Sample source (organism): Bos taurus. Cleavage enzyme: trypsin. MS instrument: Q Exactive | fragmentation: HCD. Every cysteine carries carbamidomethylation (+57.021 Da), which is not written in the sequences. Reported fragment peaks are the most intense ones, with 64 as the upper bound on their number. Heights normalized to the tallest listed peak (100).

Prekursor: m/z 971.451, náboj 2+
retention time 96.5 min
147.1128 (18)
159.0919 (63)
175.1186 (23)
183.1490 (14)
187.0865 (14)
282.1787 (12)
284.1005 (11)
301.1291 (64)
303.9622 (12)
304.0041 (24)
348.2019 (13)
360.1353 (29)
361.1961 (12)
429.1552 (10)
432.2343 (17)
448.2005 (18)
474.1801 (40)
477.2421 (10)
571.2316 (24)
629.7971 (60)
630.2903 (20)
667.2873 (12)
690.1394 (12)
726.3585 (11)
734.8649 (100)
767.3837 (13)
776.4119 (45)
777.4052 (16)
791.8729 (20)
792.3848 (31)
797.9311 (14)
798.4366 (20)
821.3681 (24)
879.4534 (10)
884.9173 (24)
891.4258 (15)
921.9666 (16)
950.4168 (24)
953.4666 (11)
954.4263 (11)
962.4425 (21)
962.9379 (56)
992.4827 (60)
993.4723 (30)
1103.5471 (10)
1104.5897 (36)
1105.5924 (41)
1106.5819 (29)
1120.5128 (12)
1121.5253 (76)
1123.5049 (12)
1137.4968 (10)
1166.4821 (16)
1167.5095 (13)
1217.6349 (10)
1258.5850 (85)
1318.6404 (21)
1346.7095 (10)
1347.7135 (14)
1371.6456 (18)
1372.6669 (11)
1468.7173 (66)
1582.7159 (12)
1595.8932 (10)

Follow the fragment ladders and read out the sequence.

For precursor m/z 971.451 and charge 2+: neutral mass 1940.887 Da.

Series: y; read from: C-terminus; start: water plus a proton (19.018):
y1 175.1186: +156.1008 = R
y2 361.1961: +186.0775 = W
y3 432.2343: +71.0382 = A
y 776.4119: +344.1776 = a gap (residues unknown)
y 891.4258: +115.0139 = D
y 992.4827: +101.0569 = T
y 1121.5253: +129.0426 = E
y 1258.5850: +137.0597 = H
y 1468.7173: +210.1323 = tentatively L/I + P, order unknown
From the final y ion to the whole peptide (MH+): 473.18 = a gap (residues unknown)

Here is the b series, read from the N-terminus and starting from a proton (1.007):
b 360.1353: +359.1280 = a gap (residues unknown)
b 474.1801: +114.0448 = N
b 571.2316: +97.0515 = P
b 821.3681: +250.1365 = tentatively H + L/I, order unknown
b 950.4168: +129.0487 = E
b 1166.4821: +216.0653 = tentatively D + T, or E + S, order unknown

The complement of y 1258.5850 lies 113.09 from b 571.2316: L/I

Partial sequence: [359.1280]NPLHETD[344.1776]AWR. Read L as L or I.

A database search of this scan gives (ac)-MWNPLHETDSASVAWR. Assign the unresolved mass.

(ac)-MW weighs 359.130, for the gap of 359.1280.
SASV weighs 344.170, for the gap of 344.1776.
Whole peptide: calculated 1940.884 Da, measured 1940.887.

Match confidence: 0.99
Fragment annotation: Imm-W = 159.0919, y_1 = 175.1186, int WN = 301.1291, int PLH = 348.2019, b_2 = 360.1353, y_2 = 361.1961, y_3 = 432.2343, b_3 = 474.1801, int PLHE = 477.2421, b_4 = 571.2316, y_11++ = 629.7971, b_5-NH3 = 667.2873, y_13-NH3++ = 726.3585, y_13++ = 734.8649, y_7 = 776.4119, y_14++ = 791.8729, b_6 = 821.3681, y_15++ = 884.9173, y_8 = 891.4258, b_7 = 950.4168, p-H2O++ = 962.4425, p-NH3++ = 962.9379, y_9 = 992.4827, y_10 = 1121.5253, b_9 = 1166.4821, y_11 = 1258.5850, y_12 = 1371.6456, y_13 = 1468.7173